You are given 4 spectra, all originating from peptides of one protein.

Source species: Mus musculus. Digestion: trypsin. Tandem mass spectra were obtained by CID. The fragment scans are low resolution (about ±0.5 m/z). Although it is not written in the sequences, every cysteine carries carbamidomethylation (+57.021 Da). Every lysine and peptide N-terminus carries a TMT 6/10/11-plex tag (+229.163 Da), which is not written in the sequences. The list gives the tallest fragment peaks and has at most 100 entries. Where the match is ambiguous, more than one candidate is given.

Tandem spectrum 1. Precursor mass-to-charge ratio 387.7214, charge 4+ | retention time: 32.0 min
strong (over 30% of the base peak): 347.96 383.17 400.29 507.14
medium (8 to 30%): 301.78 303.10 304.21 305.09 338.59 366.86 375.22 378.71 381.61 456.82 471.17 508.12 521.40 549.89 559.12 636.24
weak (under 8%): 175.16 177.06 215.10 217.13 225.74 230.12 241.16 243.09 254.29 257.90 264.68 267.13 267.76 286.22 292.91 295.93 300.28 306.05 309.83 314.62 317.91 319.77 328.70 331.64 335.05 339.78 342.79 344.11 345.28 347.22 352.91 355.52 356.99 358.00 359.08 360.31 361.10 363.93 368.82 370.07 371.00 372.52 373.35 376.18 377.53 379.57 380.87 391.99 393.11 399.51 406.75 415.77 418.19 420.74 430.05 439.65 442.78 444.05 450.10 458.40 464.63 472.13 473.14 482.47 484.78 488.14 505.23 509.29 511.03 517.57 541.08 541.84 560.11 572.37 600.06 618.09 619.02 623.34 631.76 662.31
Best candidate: RLYHLEGFQR, probability 0.99
Annotation:
175.16 y1
303.10 y2
450.10 y3
507.14 y4
636.24 y5
375.22 y6++
400.29 b4++
456.82 b5++
305.09 b5+++
521.40 b6++
347.96 b6+++
549.89 b7++
471.17 a2
383.17 precursor-H2O++++
508.12 y4 isotope

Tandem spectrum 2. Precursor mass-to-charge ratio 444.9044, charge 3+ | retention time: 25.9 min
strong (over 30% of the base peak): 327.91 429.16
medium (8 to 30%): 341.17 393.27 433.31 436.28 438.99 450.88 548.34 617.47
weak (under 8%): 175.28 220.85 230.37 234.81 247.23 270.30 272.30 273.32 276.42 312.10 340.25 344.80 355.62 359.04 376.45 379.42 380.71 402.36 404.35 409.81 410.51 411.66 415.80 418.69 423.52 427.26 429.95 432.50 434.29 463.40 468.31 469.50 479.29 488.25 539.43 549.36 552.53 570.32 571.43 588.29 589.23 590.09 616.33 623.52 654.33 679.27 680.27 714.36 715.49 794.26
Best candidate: THADMDGK, probability 0.99
Annotation:
376.45 y1
433.31 y2
548.34 y3
679.27 y4
468.31 b2
234.81 b2++
270.30 b3++
654.33 b4
327.91 b4++
393.27 b5++
450.88 b6++
479.29 b7++
438.99 precursor-H2O+++
434.29 y2 isotope
469.50 b2 isotope
549.36 y3 isotope
680.27 y4 isotope

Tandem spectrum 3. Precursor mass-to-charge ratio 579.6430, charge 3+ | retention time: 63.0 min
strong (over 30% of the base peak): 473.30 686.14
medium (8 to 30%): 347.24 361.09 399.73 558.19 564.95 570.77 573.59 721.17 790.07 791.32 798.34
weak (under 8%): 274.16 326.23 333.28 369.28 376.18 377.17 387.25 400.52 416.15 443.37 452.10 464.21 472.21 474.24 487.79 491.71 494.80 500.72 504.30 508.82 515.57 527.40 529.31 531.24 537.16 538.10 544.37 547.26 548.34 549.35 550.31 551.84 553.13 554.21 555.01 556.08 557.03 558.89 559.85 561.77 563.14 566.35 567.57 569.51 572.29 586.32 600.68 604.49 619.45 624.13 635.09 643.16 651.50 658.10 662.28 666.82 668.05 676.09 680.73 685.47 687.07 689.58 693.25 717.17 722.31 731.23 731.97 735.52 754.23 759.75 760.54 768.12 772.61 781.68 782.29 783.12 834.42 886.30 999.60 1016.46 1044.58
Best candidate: FCRPLLPSCTTR, probability 0.99
Annotation:
624.13 y5
721.17 y6
361.09 y6++
834.42 y7
347.24 b3++
790.07 b4
508.82 b6++
731.23 b10++
573.59 precursor-H2O+++
722.31 y6 isotope

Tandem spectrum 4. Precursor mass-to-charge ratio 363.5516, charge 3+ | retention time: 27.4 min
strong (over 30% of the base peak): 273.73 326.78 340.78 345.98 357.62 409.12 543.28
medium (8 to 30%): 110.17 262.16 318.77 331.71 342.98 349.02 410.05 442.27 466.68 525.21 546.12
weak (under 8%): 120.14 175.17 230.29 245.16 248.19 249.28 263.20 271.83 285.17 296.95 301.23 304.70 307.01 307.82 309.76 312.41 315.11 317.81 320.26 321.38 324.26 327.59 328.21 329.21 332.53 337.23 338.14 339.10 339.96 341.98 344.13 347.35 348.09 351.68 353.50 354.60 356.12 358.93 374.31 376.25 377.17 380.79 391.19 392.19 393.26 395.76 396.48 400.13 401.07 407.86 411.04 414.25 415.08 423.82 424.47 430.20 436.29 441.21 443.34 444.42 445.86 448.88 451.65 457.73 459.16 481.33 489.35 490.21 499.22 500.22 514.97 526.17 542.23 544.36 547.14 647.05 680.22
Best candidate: VLTHFSR, probability 0.99
Annotation:
175.17 y1
262.16 y2
409.12 y3
546.12 y4
273.73 y4++
324.26 y5++
380.79 y6++
329.21 b1
442.27 b2
543.28 b3
340.78 b4++
457.73 b6++
391.19 y3-H2O
525.21 b3-H2O
331.71 b4-H2O++
357.62 precursor-H2O+++
110.17 imm(H)
410.05 y3 isotope
443.34 b2 isotope
526.17 b3-H2O isotope
544.36 b3 isotope
547.14 y4 isotope

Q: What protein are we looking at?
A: PH and SEC7 domain-containing protein 2 (Psd2, Q6P1I6).

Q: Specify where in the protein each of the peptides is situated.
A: RLYHLEGFQR (317-326), VLTHFSR (381-387), THADMDGK (520-527), FCRPLLPSCTTR (639-650).

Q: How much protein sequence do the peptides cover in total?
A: 37 of 770 amino acid residues (5%).